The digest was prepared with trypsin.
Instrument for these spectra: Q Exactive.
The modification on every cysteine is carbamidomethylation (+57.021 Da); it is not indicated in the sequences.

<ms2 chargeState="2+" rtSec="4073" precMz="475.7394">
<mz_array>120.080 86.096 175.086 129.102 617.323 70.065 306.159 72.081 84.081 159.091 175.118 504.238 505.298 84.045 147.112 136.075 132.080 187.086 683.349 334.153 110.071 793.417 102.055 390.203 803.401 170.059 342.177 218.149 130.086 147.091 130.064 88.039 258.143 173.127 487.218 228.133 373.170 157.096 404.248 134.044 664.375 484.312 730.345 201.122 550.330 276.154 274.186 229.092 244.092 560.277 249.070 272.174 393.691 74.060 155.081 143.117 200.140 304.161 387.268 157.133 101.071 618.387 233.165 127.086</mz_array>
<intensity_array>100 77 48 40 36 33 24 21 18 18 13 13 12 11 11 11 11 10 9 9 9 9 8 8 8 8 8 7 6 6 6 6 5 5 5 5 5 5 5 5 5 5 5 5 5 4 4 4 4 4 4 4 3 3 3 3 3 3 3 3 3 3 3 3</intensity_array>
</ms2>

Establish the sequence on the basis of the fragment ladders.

The precursor at m/z 475.7394, charge 2+, has a neutral mass of 949.464 Da.

Starting from water plus a proton (19.018), the y series reads from the C-terminus:
y1 147.112: +128.094 = K
y2 276.154: +129.042 = E
y4 504.238: +228.084 = possibly M + P, or N + N (order not shown)
y5 617.323: +113.085 = L/I
y6 803.401: +186.078 = W
From: last y ion; to: whole peptide (MH+); difference: 147.07 = F

Partial sequence: FWL{228.084}EK. L stands for leucine or isoleucine, which have the same mass.

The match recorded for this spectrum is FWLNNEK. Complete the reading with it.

228.084 Da is NN, whose residues add up to 228.086.
Its calculated mass is 949.466 Da, and the precursor gives 949.464.

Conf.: almost certain, 99%
Peaks accounted for: 147.112 is y1 +K, 276.154 is y2 +E, 504.238 is y4 +NN, 617.323 is y5 +L, 803.401 is y6 +W, 334.153 is b2 +FW, 129.102 is y1-18, 130.086 is y1-17, 258.143 is y2-18, 373.170 is y3-17, 393.691 is y6-17^2, 306.159 is a2, 200.140 is internal LN-28, 228.133 is internal LN, 229.092 is internal NN, 244.092 is internal NE, 342.177 is internal LNN, 84.045 is E-18 immonium, 84.081 is K-17 immonium, 86.096 is L/I immonium, 102.055 is E immonium, 120.080 is F immonium, 159.091 is W immonium